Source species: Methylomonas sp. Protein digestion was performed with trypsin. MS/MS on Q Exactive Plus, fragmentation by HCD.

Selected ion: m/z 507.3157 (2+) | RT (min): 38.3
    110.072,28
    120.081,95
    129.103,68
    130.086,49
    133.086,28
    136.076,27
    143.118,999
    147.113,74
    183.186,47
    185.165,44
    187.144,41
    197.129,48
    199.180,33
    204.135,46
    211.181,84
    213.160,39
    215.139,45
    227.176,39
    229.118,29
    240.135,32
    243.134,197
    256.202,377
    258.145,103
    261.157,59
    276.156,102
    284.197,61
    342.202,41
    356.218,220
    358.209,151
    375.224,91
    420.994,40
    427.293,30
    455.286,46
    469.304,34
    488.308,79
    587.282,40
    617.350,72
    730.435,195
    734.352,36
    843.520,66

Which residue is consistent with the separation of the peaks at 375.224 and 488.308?
Here the gap is 113.084, a match for leucine or isoleucine (L/I) with its residue mass of 113.084.

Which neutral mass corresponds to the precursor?
1012.617 Da, which is the difference m/z − 1.00728 multiplied by 2.

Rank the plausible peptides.
1) [Carbamidomethyl]-LLLELVEK (prob. 85%)

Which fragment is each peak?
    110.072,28 [unknown]
    120.081,95 [unknown]
    129.103,68 [y1-H2O]
    130.086,49 [y1-NH3]
    133.086,28 [unknown]
    136.076,27 [unknown]
    143.118,999 [a1]
    147.113,74 [y1]
    183.186,47 [unknown]
    185.165,44 [internal LV-CO]
    187.144,41 [unknown]
    197.129,48 [unknown]
    199.180,33 [internal LL-CO]
    204.135,46 [unknown]
    211.181,84 [unknown]
    213.160,39 [internal LV]
    215.139,45 [internal LE-CO]
    227.176,39 [internal LL]
    229.118,29 [internal VE]
    240.135,32 [unknown]
    243.134,197 [internal LE]
    256.202,377 [a2]
    258.145,103 [y2-H2O]
    261.157,59 [unknown]
    276.156,102 [y2]
    284.197,61 [b2]
    342.202,41 [internal ELV]
    356.218,220 [internal LLE]
    358.209,151 [unknown]
    375.224,91 [y3]
    420.994,40 [unknown]
    427.293,30 [unknown]
    455.286,46 [internal LELV]
    469.304,34 [internal LLEL]
    488.308,79 [y4]
    587.282,40 [unknown]
    617.350,72 [y5]
    730.435,195 [y6]
    734.352,36 [unknown]
    843.520,66 [y7]

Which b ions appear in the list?
b2.

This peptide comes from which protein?
Type VI secretion system protein ImpL (EDE11_1278, A0ABY2CHT3, Methylomonas methanica), residues 795 to 802; number of other genes with the same peptide: 5.